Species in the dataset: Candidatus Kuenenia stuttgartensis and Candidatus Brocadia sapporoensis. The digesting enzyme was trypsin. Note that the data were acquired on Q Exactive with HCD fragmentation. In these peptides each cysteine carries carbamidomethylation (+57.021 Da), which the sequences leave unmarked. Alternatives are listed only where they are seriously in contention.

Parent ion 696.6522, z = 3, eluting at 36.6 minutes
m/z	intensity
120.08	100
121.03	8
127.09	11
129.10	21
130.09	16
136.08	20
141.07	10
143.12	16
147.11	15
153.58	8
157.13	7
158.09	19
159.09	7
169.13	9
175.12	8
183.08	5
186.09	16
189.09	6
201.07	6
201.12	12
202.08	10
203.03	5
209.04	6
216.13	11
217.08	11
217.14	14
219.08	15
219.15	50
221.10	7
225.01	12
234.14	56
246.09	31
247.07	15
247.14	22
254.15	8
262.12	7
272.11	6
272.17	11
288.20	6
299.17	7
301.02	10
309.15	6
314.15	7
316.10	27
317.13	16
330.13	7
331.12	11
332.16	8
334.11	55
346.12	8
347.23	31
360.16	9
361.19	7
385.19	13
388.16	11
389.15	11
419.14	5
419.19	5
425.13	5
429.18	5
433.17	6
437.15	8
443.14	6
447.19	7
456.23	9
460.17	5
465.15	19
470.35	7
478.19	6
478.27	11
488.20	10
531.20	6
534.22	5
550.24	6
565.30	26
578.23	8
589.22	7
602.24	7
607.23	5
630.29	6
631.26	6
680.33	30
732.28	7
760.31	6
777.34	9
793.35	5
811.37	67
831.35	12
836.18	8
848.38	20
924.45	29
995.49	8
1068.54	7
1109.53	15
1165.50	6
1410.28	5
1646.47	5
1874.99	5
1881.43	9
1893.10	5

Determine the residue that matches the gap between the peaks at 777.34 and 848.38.
The match is alanine (A): gap 71.04, residue mass 71.04.

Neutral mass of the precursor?
That works out to 2086.935 Da: (m/z − 1.00728) × 3.

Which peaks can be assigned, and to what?
immonium F at 120.08 | y1-H2O at 129.10 | y1-NH3 at 130.09 | y1 at 147.11 | internal NA-CO at 158.09 | internal NA at 186.09 | internal SE-CO at 189.09 | internal SM-H2O at 201.07 | internal IS at 201.12 | internal NS at 202.08 | y2-H2O at 216.13 | internal SE at 217.08 | internal SM at 219.08 | a2 at 219.15 | y2 at 234.14 | internal MN at 246.09 | internal MD at 247.07 | b2 at 247.14 | internal FN at 262.12 | internal NAI at 299.17 | internal SMI-H2O at 314.15 | internal MDS-H2O at 316.10 | internal AMN at 317.13 | internal EEA at 330.13 | internal NSE at 331.12 | internal SMI at 332.16 | internal MDS at 334.11 | internal SEE at 346.12 | y3 at 347.23 | internal IMD at 360.16 | b3 at 361.19 | internal AAMN at 388.16 | internal SMIS at 419.19 | internal IMDS at 447.19 | internal NSEE at 460.17 | internal MDSM at 465.15 | internal FNSE at 478.19 | y4 at 478.27 | y5 at 565.30 | y6 at 680.33 | b7-NH3 at 760.31 | b7 at 777.34 | y7-H2O at 793.35 | y7 at 811.37 | b8-NH3 at 831.35 | b8 at 848.38 | y8 at 924.45 | y9 at 995.49 | y10 at 1109.53

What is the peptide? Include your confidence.
VFNSEEAAMNAIMDSMISK - high